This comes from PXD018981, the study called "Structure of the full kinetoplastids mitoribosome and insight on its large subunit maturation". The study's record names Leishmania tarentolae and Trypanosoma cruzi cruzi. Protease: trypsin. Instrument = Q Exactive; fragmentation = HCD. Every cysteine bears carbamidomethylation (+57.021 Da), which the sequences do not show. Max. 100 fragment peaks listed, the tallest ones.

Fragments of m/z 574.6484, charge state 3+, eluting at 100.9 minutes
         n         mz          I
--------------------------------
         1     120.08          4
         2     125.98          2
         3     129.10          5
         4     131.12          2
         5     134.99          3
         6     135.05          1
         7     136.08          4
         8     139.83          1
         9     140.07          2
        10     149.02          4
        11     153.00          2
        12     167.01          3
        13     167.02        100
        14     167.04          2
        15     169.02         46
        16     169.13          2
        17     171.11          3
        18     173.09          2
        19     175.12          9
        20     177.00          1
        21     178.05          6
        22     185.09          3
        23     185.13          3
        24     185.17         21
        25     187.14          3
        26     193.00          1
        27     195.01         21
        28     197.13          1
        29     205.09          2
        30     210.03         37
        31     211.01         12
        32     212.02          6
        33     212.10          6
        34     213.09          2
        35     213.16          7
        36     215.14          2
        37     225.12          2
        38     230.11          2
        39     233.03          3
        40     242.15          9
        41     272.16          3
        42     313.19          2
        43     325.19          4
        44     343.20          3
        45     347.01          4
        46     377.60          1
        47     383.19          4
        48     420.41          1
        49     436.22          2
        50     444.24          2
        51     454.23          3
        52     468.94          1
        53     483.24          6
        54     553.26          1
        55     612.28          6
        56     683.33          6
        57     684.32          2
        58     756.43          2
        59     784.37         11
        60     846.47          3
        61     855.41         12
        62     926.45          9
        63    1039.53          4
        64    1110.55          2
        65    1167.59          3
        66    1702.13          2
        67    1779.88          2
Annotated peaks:
175.12	y1
483.24	y4
612.28	y5
683.33	y6
784.37	y7
855.41	y8
926.45	y9
1039.53	y10
1167.59	y12
213.16	b2
185.17	a2
242.15	internal LGA
272.16	internal TLG
313.19	internal GALA
325.19	internal LQT-H2O
343.20	internal LQT
Candidate: VLQTLGALAATAEGNHR - secure, 99%
PTMs: none
Elemental formula: C73H124N24O24
Monoisotopic mass: 1720.9220 Da
Error: +0.8 ppm
Bond coverage: 10 of 16
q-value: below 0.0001
Taxon: Leishmania tarentolae
Neutral mass: 1720.923 Da
Stretches of unproven order: V1-L2, Q3-L5, G6-A7, G14-H16